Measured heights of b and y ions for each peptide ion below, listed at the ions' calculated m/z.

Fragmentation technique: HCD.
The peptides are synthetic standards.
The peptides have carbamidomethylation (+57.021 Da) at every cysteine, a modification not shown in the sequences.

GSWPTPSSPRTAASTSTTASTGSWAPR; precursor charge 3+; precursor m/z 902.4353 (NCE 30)
175.119 61 y1
272.172 134 y2
331.140 24 b3
343.209 84 y3
529.288 31 y4
616.320 70 y5
673.342 291 y6
774.389 230 y7
786.376 25 b16++
861.421 469 y8
932.458 346 y9
953.474 71 y19++
996.990 30 y20++
1033.506 183 y10
1040.506 63 y21++
1089.033 999 y22++
1134.554 100 y11
1139.557 200 y23++
1188.083 921 y24++

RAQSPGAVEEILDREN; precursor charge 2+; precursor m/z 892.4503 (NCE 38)
133.061 103 y1
228.146 121 b2
262.103 52 y2
356.204 151 b3
384.212 118 b8++
418.204 879 y3
443.236 342 b4
448.733 127 b9++
513.254 145 b10++
533.231 56 y4
597.310 132 b6
646.315 77 y5
668.347 366 b7
759.400 251 y6
761.902 484 b14++
767.416 339 b8
826.424 424 b15++
888.442 201 y7
896.458 447 b9
1017.485 113 y8
1025.501 999 b10
1116.553 54 y9
1138.585 267 b11
1187.590 58 y10
1244.612 88 y11
1251.669 180 b12
1341.664 314 y12
1366.696 645 b13
1428.697 102 y13
1556.755 47 y14
1627.792 82 y15

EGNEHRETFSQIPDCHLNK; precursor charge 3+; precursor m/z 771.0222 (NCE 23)
147.113 14 y1
261.156 23 y2
442.208 170 y7++
477.207 15 b8++
498.750 15 y8++
550.741 20 b9++
594.257 25 b10++
658.287 392 b11++
671.329 72 y5
714.829 999 b12++
763.355 19 b13++
820.869 74 b14++
883.409 783 y7
941.455 43 y15++
996.493 51 y8
1025.955 47 b17++
1082.977 21 b18++
1428.650 23 b12

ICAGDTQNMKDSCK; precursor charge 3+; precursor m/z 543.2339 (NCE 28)
147.113 21 y1
274.122 175 b2
307.143 13 y2
345.159 23 b3
384.673 2 y6++
394.175 53 y3
441.694 3 y7++
505.723 11 y8++
509.202 34 y4
517.208 9 b5
556.247 108 y9++
613.761 47 y10++
617.763 3 b11++
618.255 6 b6
637.297 40 y5
642.271 298 y11++
677.790 999 y12++
757.805 561 y13++
768.338 21 y6
860.357 3 b8
882.381 43 y7
1010.439 15 y8
1111.487 15 y9
1226.514 9 y10
1283.536 15 y11

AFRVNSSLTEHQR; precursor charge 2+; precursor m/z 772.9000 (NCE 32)
175.119 999 y1
219.113 194 b2
303.178 167 y2
440.236 546 y3
621.815 149 b11++
957.475 313 y8
1071.518 305 y9
1105.564 388 b10
1170.586 385 y10
1242.623 226 b11
1370.681 208 b12

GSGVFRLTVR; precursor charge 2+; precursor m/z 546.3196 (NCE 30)
145.061 66 b2
175.119 999 y1
202.082 66 b3
274.187 75 y2
301.151 155 b4
375.235 109 y3
396.248 19 y6++
445.782 22 y7++
448.219 26 b5
474.293 99 y8++
488.319 239 y4
604.320 110 b6
717.404 37 b7
791.489 24 y6
818.452 186 b8
917.520 551 b9

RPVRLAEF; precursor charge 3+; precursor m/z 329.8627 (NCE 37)
166.086 665 y1
254.161 91 b2
255.169 999 b4++
311.711 197 b5++
347.230 187 b6++
353.230 184 b3
411.751 35 b7++
622.415 40 b5

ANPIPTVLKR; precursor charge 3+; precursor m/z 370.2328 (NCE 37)
175.119 510 y1
186.087 206 b2
208.653 21 y3++
258.187 12 y4++
303.214 175 y2
308.711 52 y5++
357.237 277 y6++
413.779 10 y7++
416.298 350 y3
515.366 372 y4
616.414 554 y5
713.467 999 y6
826.551 27 y7

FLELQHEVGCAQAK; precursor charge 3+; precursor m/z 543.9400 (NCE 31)
147.113 309 y1
218.150 151 y2
261.160 348 b2
346.208 48 y3
384.706 18 b6++
390.202 71 b3
417.246 70 y4
449.227 46 b7++
500.237 324 y9++
564.267 115 y10++
577.276 60 y5
620.809 260 y11++
631.345 24 b5
634.298 292 y6
685.330 999 y12++
733.366 279 y7
741.872 462 y13++
862.409 192 y8
999.468 149 y9

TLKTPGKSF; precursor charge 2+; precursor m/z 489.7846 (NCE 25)
166.086 166 y1
215.139 410 b2
253.118 425 y2
343.234 170 b3
363.729 126 b7++
381.213 44 y3
382.719 747 y7++
407.245 306 b8++
438.235 30 y4
439.261 115 y8++
444.282 468 b4
535.287 824 y5
598.356 30 b6
636.335 779 y6
726.451 327 b7
764.430 999 y7
877.514 35 y8

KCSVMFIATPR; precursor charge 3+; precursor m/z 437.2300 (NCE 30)
175.119 167 y1
272.172 157 y2
289.133 19 b2
373.219 191 y3
444.257 999 y4
475.233 192 b4
557.341 353 y5
606.274 296 b5
704.409 166 y6
753.342 379 b6
866.426 16 b7

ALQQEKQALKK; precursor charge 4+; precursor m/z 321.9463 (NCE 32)
147.113 999 y1
185.128 135 b2
230.168 46 y4++
275.208 879 y2
313.187 273 b3
358.245 90 y6++
388.292 308 y3
405.247 84 y10+++
422.766 54 y7++
459.329 479 y4
587.388 278 y5
715.482 176 y6
844.525 104 y7

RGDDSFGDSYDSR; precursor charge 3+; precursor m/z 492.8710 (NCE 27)
175.119 30 y1
262.151 336 y2
266.112 18 b5++
270.624 31 y4++
314.140 60 y5++
329.157 26 b3
339.646 39 b6++
368.156 42 b7++
371.654 13 y6++
377.178 368 y3
400.164 4 y7++
425.670 10 b8++
444.184 179 b4
469.186 21 b9++
473.699 18 y8++
531.216 999 b5
540.241 311 y4
627.273 430 y5
678.284 278 b6
735.306 164 b7
742.300 202 y6
799.322 457 y7
850.333 188 b8
937.365 63 b9
946.390 14 y8